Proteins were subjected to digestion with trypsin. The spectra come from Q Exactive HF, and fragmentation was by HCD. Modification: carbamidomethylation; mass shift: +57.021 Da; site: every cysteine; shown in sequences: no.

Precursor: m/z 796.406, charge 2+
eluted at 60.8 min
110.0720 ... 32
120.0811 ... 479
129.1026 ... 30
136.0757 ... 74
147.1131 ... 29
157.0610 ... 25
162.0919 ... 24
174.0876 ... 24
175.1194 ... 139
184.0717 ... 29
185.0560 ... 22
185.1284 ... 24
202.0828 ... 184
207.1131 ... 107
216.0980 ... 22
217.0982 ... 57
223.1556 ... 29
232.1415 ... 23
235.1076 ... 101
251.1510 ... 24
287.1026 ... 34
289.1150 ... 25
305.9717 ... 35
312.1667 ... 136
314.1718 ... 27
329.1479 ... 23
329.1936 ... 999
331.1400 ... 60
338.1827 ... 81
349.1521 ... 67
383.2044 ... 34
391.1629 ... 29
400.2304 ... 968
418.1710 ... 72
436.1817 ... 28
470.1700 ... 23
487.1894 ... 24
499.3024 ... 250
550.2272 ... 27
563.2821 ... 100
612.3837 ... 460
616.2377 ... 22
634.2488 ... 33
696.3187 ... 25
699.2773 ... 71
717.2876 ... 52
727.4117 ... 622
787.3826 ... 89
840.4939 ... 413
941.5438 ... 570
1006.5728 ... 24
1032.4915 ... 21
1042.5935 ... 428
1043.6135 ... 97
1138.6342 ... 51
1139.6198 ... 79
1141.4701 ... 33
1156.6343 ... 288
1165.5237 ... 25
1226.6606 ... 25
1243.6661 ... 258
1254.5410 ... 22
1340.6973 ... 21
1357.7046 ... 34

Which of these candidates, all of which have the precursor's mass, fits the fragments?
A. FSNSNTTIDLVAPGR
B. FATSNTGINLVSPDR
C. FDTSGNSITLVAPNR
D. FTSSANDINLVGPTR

The answer is A.

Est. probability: 0.99
Peaks accounted for:
y(3)+: 329.1936
y(4)+: 400.2304
y(7)+: 727.4117
y(9)+: 941.5438
immonium F: 120.0811
y(6)+: 612.3837
y(10)+: 1042.5935
y(8)+: 840.4939
y(11)+: 1156.6343
y(12)+: 1243.6661
y(5)+: 499.3024
int(SN): 202.0828
y(1)+: 175.1194
y(3)-NH3+: 312.1667
a(2)+: 207.1131
b(2)+: 235.1076
y(11)-NH3+: 1139.6198
b(4)-H2O+: 418.1710
b(3)+: 349.1521
b(3)-H2O+: 331.1400
b(2)-H2O+: 217.0982
y(11)-H2O+: 1138.6342
y(4)-NH3+: 383.2044
y(13)+: 1357.7046
b(6)-NH3+: 634.2488
int(SN-H2O): 184.0717
b(4)+: 436.1817
b(5)+: 550.2272
int(SNS): 289.1150
int(SN-CO): 174.0876
y(2)+: 232.1415
int(NT): 216.0980